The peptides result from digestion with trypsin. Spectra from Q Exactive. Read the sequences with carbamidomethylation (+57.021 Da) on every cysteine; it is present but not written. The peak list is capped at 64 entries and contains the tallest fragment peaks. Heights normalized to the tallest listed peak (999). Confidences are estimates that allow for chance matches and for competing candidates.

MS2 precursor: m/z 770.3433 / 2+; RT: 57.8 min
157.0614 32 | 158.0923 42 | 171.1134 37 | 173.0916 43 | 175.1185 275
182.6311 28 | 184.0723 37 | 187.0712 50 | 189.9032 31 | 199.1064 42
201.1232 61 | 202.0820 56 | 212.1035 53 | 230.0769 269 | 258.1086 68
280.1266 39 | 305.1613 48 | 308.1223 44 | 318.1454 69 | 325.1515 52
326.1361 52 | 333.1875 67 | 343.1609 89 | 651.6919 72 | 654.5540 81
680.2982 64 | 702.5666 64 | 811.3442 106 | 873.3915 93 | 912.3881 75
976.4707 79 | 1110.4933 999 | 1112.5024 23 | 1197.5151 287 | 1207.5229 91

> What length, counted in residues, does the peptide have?
14 residues in total.

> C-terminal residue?
It is arginine (R).

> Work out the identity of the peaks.
mz,ion
158.09,y1-17
171.11,internal PT-28
175.12,y1
187.07,internal EG
199.11,internal PT
201.12,internal LS
202.08,a2
230.08,b2
325.15,b3-18
326.14,b3-17
333.19,y3
343.16,b3
680.30,y6
811.34,y7
912.39,y8
1110.49,y10
1197.52,y11

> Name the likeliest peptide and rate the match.
  NDLSPTTMMSEGTR (high)

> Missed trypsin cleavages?
Zero missed sites.

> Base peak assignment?
Peak at m/z 1110.4933, assigned y10: the last 10 residues (PTTMMSEGTR), charge 1+.

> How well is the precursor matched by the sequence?
Calculation gives m/z 770.3425, hence an error of +1.0 ppm.

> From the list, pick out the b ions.
b2 and b3.